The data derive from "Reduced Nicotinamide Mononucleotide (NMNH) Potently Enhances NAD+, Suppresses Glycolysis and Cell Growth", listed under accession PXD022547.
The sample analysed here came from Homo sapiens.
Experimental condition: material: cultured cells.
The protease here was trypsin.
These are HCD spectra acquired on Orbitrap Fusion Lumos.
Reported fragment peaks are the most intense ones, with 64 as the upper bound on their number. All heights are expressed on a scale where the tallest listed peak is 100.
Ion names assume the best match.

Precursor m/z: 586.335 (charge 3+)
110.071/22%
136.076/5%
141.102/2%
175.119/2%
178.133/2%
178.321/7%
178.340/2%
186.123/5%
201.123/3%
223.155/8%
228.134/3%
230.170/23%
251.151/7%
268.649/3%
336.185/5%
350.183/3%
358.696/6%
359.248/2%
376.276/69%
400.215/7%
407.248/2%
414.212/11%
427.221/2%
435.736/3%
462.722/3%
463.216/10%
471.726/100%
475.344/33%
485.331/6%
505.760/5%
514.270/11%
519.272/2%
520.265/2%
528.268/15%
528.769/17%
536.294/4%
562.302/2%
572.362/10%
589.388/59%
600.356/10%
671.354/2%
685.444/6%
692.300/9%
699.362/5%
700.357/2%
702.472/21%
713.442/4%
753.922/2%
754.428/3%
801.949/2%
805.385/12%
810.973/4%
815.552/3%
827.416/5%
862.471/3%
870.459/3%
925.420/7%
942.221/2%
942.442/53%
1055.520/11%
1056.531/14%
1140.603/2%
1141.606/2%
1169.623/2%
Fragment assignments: 376.276: y1, 475.344: y2, 589.388: y3, 702.472: y4, 815.552: y5, 753.922: y10(2+), 251.151: b2, 407.248: b3, 536.294: b4, 268.649: b4(2+), 699.362: b5, 350.183: b5(2+), 827.416: b6, 414.212: b6(2+), 942.442: b7, 471.726: b7(2+), 1055.520: b8, 528.268: b8(2+), 359.248: y1-NH3, 572.362: y3-NH3, 685.444: y4-NH3, 801.949: y11-NH3(2+), 519.272: b4-NH3, 925.420: b7-NH3, 462.722: b7-H2O(2+), 463.216: b7-NH3(2+), 223.155: a2, 228.134: internal LN, 562.302: internal LREY, 110.071: Imm-H, 136.076: Imm-Y, 230.170: whole tag, 528.769: b8(2+) M+1, 754.428: y10(2+) M+1, 1056.531: b8 M+1
Peptide call: HLREYQDLLNVK[TMT6plex]
Estimated probability: 0.99
Calculated monoisotopic mass: 1755.9835 Da | Explained intensity: 81% | Measured neutral mass: 1755.983 Da | Stretches of unproven order: H1-L2